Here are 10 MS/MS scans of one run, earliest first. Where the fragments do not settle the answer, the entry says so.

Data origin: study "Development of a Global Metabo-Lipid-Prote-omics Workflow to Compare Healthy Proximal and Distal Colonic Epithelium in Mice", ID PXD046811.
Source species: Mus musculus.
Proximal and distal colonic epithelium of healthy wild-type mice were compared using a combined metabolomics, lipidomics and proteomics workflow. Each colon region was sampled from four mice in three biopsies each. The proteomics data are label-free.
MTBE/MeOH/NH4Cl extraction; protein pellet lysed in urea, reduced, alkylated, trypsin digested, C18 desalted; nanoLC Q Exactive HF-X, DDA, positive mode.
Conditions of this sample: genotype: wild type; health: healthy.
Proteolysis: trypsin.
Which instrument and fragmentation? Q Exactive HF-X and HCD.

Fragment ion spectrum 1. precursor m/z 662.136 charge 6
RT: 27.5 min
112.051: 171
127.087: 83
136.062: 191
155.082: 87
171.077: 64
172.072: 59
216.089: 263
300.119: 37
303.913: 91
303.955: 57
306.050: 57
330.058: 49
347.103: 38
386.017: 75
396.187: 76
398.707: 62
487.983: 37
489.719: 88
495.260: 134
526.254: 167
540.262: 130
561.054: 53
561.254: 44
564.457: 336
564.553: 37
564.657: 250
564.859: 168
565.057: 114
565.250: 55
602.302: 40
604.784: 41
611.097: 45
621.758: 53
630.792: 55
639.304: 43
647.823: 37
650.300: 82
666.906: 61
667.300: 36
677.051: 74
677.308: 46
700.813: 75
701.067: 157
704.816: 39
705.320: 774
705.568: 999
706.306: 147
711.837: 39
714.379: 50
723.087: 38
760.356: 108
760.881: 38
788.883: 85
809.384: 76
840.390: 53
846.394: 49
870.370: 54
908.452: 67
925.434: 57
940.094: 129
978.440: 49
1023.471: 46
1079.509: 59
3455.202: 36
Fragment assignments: none
Leading candidate: unassigned
Measured neutral mass: 3966.772 Da

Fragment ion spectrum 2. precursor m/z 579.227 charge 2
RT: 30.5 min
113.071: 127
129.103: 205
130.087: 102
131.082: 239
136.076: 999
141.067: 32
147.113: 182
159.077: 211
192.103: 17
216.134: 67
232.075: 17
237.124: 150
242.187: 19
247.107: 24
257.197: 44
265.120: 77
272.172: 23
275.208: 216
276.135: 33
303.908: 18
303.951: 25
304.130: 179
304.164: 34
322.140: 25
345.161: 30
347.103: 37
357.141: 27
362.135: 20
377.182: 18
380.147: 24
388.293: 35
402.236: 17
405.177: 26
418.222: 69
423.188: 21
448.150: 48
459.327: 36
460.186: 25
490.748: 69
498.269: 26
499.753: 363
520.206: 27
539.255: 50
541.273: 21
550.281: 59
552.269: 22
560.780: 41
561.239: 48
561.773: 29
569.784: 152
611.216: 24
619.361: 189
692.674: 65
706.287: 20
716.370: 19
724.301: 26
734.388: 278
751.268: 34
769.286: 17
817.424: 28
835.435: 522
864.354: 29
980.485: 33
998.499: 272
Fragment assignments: none
Leading candidate: no peptide assigned
Measured neutral mass: 1156.439 Da
Several fragments fit a peptide of similar m/z: GTYTDC[Carbamidomethyl]AIKK, 2+, precursor 578.79. Ions: 147.113 = y1; 159.077 = b2; 275.208 = y2; 322.140 = b3; 388.293 = y3; 423.188 = b4; 459.327 = y4; 619.361 = y5; 734.388 = y6; 769.286 = b7; 835.435 = y7; 998.499 = y8

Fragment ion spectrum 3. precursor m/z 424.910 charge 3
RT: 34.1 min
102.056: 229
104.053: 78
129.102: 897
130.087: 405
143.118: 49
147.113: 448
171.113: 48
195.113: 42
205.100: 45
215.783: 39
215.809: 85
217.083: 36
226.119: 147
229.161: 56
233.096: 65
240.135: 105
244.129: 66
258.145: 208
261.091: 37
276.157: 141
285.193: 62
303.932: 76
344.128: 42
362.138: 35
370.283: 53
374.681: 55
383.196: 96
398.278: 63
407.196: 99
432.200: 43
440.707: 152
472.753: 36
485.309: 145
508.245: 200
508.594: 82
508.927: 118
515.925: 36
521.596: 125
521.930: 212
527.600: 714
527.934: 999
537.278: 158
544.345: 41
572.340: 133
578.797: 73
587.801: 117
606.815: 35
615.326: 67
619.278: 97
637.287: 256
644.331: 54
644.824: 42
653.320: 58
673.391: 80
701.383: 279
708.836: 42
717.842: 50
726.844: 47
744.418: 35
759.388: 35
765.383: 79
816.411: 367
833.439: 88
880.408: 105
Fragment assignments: none
Leading candidate: none found
Measured neutral mass: 1271.708 Da

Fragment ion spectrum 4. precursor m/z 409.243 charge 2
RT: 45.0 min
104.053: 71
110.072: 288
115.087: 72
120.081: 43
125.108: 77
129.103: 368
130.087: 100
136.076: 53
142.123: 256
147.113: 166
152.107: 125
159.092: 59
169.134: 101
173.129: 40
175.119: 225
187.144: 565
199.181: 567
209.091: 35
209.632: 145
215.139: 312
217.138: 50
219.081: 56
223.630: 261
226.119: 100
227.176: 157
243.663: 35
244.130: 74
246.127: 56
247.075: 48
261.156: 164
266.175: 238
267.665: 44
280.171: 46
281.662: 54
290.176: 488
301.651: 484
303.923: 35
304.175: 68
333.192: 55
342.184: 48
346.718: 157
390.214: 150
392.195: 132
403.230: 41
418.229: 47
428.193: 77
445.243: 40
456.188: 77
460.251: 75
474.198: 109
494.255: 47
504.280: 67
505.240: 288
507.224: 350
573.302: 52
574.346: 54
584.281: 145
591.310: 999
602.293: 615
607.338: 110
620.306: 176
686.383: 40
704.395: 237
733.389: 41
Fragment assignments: 175.119 = y1; 199.181 = a2; 227.176 = b2; 244.130 = y4-NH3 2+; 403.230 = y3; 504.280 = y4; 573.302 = y5-H2O; 591.310 = y5; 686.383 = y6-H2O; 704.395 = y6
Leading candidate: ILSTIDR, fairly high, 85%
Modified residues: none | Source protein: 26S proteasome regulatory subunit 6B (Psmc4, P54775) | Measured neutral mass: 816.471 Da

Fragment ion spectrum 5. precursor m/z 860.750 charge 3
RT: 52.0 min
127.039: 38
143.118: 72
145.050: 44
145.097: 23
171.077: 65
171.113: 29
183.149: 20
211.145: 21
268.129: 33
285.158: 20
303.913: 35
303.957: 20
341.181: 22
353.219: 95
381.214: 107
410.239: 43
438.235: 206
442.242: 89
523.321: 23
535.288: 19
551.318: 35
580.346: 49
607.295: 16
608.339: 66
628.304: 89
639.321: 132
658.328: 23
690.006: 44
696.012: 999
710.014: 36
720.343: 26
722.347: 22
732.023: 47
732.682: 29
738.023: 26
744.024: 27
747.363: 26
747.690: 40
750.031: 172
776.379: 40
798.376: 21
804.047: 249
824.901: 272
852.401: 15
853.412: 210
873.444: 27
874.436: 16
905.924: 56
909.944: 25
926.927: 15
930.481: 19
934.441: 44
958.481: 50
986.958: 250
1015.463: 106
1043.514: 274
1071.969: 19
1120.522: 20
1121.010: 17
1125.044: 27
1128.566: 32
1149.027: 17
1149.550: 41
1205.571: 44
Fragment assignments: none
Leading candidate: no reliable match
Measured neutral mass: 2579.228 Da

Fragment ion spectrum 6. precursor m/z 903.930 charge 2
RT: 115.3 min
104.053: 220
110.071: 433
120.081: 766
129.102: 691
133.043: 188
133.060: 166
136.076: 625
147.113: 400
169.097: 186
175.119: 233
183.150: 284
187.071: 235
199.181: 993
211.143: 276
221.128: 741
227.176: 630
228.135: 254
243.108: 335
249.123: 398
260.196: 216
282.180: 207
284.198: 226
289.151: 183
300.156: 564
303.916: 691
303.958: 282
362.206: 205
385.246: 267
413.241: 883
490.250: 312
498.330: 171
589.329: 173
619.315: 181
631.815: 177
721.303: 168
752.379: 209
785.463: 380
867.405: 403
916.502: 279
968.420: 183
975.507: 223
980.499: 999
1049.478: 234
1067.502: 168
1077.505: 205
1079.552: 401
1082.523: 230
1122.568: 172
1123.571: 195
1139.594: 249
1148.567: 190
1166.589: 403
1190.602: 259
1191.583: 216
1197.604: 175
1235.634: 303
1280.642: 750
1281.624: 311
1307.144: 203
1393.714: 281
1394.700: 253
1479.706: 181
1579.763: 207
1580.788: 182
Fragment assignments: none
Leading candidate: none found
Measured neutral mass: 1805.845 Da
Several fragments fit a peptide of similar m/z: LLGEINSVIDYVDDIK, 2+, precursor 903.48. Ions: 147.113 = y1; 227.176 = b2; 260.196 = y2; 284.198 = b3; 413.241 = b4; 490.250 = y4; 752.379 = y6; 867.405 = y7; 980.499 = y8; 1166.589 = y10; 1280.642 = y11; 1393.714 = y12

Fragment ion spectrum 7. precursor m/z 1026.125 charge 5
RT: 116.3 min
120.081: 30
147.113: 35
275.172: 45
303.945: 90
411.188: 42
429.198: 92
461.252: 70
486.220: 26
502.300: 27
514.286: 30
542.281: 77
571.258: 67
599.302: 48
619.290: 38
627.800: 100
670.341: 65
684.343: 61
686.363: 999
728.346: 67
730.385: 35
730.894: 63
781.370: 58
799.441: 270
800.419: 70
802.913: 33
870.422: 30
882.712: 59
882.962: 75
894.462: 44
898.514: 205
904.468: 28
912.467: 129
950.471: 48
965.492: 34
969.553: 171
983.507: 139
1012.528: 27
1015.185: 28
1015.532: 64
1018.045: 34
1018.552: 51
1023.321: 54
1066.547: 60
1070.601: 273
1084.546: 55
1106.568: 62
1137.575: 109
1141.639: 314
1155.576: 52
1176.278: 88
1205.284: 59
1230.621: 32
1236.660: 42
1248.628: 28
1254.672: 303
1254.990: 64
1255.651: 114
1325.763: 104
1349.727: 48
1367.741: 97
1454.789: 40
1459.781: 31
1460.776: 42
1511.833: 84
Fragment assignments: none
Leading candidate: unassigned
Measured neutral mass: 5125.589 Da
Several fragments fit a peptide of similar m/z: EIADLGEALATAVIPQWQK, 2+, precursor 1027.06. Ions: 147.113 = y1; 275.172 = y2; 429.198 = b4; 461.252 = y3; 542.281 = b5; 599.302 = b6; 686.363 = y5; 728.346 = b7; 799.441 = y6; 898.514 = y7; 912.467 = b9; 969.553 = y8; 983.507 = b10; 1070.601 = y9; 1084.546 = b11; 1141.639 = y10; 1325.763 = y12; 1367.741 = b14

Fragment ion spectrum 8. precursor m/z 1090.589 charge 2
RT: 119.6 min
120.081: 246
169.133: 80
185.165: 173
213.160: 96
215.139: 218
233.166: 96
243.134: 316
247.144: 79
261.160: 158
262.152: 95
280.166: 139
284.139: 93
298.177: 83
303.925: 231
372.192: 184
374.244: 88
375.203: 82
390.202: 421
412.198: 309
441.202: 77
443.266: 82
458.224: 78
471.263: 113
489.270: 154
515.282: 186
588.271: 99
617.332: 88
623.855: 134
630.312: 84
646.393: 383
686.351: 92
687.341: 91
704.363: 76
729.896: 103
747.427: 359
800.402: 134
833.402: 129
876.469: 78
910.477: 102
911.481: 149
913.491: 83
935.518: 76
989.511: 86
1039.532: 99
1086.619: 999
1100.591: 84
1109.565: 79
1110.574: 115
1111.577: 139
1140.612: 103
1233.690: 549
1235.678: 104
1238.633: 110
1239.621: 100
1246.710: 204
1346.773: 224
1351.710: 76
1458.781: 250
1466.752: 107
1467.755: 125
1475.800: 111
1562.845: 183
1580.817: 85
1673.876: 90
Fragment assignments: none
Leading candidate: no reliable match
Measured neutral mass: 2179.163 Da

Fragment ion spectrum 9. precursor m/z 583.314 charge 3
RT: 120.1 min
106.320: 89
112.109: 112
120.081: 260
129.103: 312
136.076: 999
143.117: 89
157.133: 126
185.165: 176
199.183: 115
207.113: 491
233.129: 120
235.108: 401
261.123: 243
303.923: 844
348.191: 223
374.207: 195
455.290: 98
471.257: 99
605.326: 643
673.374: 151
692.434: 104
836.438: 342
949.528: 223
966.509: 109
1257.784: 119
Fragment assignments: none
Leading candidate: unidentified
Measured neutral mass: 1746.920 Da

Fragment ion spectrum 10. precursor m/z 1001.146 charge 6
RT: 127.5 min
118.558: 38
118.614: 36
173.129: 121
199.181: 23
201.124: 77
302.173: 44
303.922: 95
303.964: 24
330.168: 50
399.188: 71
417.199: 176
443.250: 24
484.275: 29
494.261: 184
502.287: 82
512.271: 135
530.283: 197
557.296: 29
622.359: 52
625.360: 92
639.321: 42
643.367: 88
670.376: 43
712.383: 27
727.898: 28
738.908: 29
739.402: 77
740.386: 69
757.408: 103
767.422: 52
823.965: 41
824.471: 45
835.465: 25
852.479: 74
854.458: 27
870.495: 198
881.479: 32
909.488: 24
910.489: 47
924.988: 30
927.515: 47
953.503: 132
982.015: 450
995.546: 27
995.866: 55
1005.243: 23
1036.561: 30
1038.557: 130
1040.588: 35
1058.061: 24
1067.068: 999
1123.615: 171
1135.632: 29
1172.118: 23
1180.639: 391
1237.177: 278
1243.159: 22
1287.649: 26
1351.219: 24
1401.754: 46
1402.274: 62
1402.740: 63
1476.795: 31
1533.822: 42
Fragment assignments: none
Leading candidate: unassigned
Measured neutral mass: 6000.832 Da
Several fragments fit a peptide of similar m/z: SITDIINIGIGGSDLGPLMVTEALKPYSK, 3+, precursor 1001.55. Ions: 201.124 = b2; 302.173 = b3; 417.199 = b4; 494.261 = y4; 530.283 = b5; 622.359 = y5; 643.367 = b6; 757.408 = b7; 870.495 = b8; 927.515 = b9; 1036.561 = y9; 1135.632 = y10